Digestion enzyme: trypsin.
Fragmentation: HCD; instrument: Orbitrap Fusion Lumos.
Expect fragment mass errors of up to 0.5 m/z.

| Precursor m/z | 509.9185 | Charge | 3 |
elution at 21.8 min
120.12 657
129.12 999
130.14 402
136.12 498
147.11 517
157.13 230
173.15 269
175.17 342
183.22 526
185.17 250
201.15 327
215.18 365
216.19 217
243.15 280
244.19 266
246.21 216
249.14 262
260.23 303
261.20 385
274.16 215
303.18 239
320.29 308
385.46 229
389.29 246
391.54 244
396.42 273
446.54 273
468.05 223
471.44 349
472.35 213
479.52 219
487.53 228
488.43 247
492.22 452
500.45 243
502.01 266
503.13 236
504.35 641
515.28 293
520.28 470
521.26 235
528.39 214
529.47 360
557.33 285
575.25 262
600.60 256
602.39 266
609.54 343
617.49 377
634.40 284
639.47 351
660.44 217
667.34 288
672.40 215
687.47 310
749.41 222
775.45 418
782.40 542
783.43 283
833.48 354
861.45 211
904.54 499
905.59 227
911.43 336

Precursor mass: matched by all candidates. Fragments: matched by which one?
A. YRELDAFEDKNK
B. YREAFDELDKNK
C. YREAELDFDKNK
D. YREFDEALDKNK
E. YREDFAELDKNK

Final answer: B, YREAFDELDKNK.

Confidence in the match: 99%
Peak assignments: 147.11 = y1; 261.20 = y2; 389.29 = y3; 504.35 = y4; 617.49 = y5; 861.45 = y7; 320.29 = b2; 520.28 = b4; 667.34 = b5; 782.40 = b6; 911.43 = b7; 634.40 = b10²⁺; 129.12 = y1-H2O; 243.15 = y2-H2O; 303.18 = b2-NH3; 120.12 = imm(F); 136.12 = imm(Y); 783.43 = b6 isotope